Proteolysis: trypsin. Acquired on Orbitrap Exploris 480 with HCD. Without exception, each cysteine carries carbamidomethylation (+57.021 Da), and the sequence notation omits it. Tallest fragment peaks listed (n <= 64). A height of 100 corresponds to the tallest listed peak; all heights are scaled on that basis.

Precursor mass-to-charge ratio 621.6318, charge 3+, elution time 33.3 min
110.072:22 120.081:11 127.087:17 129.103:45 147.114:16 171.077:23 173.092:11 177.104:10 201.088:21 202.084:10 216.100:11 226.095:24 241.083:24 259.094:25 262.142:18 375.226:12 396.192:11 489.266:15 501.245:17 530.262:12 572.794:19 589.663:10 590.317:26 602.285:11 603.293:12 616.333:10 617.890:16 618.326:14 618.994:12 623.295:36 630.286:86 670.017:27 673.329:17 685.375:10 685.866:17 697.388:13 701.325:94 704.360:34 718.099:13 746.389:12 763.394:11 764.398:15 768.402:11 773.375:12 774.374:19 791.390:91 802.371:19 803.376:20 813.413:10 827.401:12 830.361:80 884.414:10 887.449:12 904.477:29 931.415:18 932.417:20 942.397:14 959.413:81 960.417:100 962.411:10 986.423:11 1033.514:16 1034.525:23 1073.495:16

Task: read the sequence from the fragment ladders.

The precursor appears at m/z 621.6318 with charge 3+; its neutral mass is 1861.874 Da.

Here is the y series, read from the C-terminus and starting from water plus a proton (19.018):
y1 147.114: +128.096 = K
y2 262.142: +115.028 = possibly D
y3 375.226: +113.084 = L/I
y4 489.266: +114.040 = N
y5 590.317: +101.051 = T
y6 704.360: +114.043 = N
y7 791.390: +87.030 = S
y8 904.477: +113.087 = L/I
y9 1033.514: +129.037 = E
From the last y ion to the intact peptide (MH+): 829.37 = a gap that this step does not resolve

b ions read from the N-terminal end; the starting point is a proton (1.007):
b? 501.245: +500.238 = a gap that this step does not resolve
b? 630.286: +129.041 = E
b? 701.325: +71.039 = A
b? 830.361: +129.036 = E
b? 959.413: +129.052 = E

Together the steps give [500.238]EAEELSNTNL[115.028]K, with each open stretch written as its mass. Each L may be isoleucine.

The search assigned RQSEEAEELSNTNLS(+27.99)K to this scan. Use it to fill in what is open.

500.238 Da is RQSE, whose residues add up to 500.234.
115.028 Da is S(+27.99), whose residues add up to 115.027.
The peptide's calculated mass is 1861.865 Da.

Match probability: 90%
Peak identities: 701.325 b6, 791.390 y7, 630.286 b5, 959.413 b8, 830.361 b7, 129.103 y1-H2O, 704.360 y6, 904.477 y8, 590.317 y5, 259.094 int. EE, 241.083 int. EE-H2O, 201.088 int. EA, 932.417 a8 isotope, 802.371 a7, 774.374 y7-NH3, 931.415 a8, 262.142 y2, 673.329 a6, 501.245 b4, 147.114 y1, 1033.514 y9, 489.266 y4, 942.397 b8-NH3, 375.226 y3, 887.449 y8-NH3, 773.375 y7-H2O, 216.100 int. QS, 173.092 int. EA-CO, 202.084 int. SN